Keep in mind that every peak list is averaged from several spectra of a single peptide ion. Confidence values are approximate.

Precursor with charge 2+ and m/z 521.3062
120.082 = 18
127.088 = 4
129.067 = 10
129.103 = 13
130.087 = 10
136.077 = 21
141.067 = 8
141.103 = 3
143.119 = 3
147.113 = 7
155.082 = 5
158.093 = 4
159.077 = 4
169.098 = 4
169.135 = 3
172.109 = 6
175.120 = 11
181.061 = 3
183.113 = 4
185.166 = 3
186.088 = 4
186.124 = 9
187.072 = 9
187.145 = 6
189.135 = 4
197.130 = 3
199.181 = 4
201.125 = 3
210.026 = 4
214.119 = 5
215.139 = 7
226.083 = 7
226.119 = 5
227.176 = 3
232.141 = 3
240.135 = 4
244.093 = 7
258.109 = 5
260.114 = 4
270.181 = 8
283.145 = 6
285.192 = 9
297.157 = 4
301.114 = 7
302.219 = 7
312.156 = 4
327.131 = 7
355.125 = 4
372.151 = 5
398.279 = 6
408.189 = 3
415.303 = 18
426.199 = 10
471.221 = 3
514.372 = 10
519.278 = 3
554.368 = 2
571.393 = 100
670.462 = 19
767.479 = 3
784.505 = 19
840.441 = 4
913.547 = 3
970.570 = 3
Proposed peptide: AGENVGVLL(me)R
Probability: 99%
Matched intensity: 59%; Residues the ladder does not order: none
Fragment assignments: b2 129.067, y1-NH3 158.093, internal GE-CO 159.077, y1 175.120, internal NV-CO 186.124, internal GE 187.072, internal NV 214.119, internal EN-H2O 226.083, internal EN 244.093, b3 258.109, internal GVL 270.181, y2-NH3 285.192, internal GEN 301.114, y2 302.219, b4-NH3 355.125, b4 372.151, y3-NH3 398.279, y3 415.303, b5 471.221, y4 514.372, y5-NH3 554.368, y5 571.393, y6 670.462, y7-NH3 767.479, y7 784.505, y8 913.547, y9 970.570

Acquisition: Sampled organism(s): Escherichia coli. The method of fragmentation was HCD.